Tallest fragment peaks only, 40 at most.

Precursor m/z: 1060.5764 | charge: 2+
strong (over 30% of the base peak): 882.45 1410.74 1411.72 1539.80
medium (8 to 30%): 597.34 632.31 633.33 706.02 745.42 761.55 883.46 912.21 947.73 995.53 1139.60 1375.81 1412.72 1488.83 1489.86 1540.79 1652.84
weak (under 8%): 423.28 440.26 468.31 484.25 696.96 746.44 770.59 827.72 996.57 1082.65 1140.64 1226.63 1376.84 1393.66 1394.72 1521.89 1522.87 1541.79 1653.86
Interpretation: ILAGLIEPSSGSIHISQNQR
ID confidence: confident
Modifications: none
Formula: C91H154N28O30
Calculated mass: 2119.1386 Da
Error: -0.2 ppm
Matched intensity: 91%
Backbone bonds with an ion: 12 of 19
Source protein: ABC transporter ATP binding protein (mhp171, Q601N1)
Taxon: Mesomycoplasma hyopneumoniae
Peaks accounted for: 440.26 = a(5), 468.31 = b(5), 632.31 = y(5), 633.33 = y(5) 13C, 696.96 = y(13)-H2O++, 706.02 = y(13)++, 745.42 = y(6), 746.44 = y(6) 13C, 761.55 = y(14)-H2O++, 770.59 = y(14)++, 882.45 = y(7), 883.46 = y(7) 13C, 912.21 = y(17)++, 947.73 = y(18)++, 995.53 = y(8), 996.57 = y(8) 13C, 1082.65 = y(9), 1139.60 = y(10), 1140.64 = y(10) 13C, 1226.63 = y(11), 1375.81 = b(14), 1376.84 = b(14) 13C, 1393.66 = y(13)-NH3, 1394.72 = y(13)-NH3 13C, 1410.74 = y(13), 1411.72 = y(13) 13C, 1488.83 = b(15), 1489.86 = b(15) 13C, 1521.89 = y(14)-H2O, 1522.87 = y(14)-NH3, 1539.80 = y(14), 1540.79 = y(14) 13C, 1652.84 = y(15), 1653.86 = y(15) 13C

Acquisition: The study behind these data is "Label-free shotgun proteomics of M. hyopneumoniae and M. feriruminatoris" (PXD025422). Organisms in this study: Mesomycoplasma hyopneumoniae 232 and Mycoplasma feriruminatoris. Experimental condition: strain: 232; material: cells; medium: Hayflick medium without glucose with 0.5% sodium pyruvate; time: 48 h growth. The digest was prepared with trypsin. Setup: LTQ Orbitrap Velos, CID. Expect fragment mass errors of up to 0.5 m/z.